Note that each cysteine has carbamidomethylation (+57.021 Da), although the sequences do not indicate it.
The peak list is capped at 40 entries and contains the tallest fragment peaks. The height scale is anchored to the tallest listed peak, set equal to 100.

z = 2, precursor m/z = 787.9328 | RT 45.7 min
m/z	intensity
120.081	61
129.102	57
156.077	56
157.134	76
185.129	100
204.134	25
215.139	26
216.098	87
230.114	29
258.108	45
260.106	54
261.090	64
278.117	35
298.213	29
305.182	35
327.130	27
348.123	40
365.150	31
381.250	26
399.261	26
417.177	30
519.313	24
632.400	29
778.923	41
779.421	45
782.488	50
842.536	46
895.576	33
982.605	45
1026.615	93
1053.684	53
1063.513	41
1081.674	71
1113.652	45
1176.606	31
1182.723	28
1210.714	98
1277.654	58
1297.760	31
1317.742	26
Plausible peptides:
1. ALLTLNRISVESQM, 0.99
Mods: none
Theoretical neutral mass: 1573.8498 Da
Precursor error: +0.8 ppm
Share of listed intensity explained: 66%
Neutral mass: 1573.851 Da
Fragment matches: 185.13 b2 | 1210.71 b11 | 216.10 int(SQ) | 157.13 a2 | 1081.67 b10 | 261.09 y2-NH3 | 1277.65 y11 | 260.11 y2-H2O | 1053.68 a10 | 782.49 b7 | 779.42 parent-NH3^2 | 982.61 b9 | 1063.51 y9 | 778.92 parent-H2O^2 | 348.12 y3-NH3 | 278.12 y2 | 895.58 b8 | 1297.76 b12 | 365.15 y3 | 1176.61 y10 | 298.21 b3 | 1182.72 a11 | 381.25 b4-H2O | 215.14 int(LT) | 399.26 b4

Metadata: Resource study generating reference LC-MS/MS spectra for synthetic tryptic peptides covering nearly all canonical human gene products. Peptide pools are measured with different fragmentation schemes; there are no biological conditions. Conditions of this sample: run type: standard. Spectra were acquired by HCD fragmentation. Origin: chemical peptide synthesis.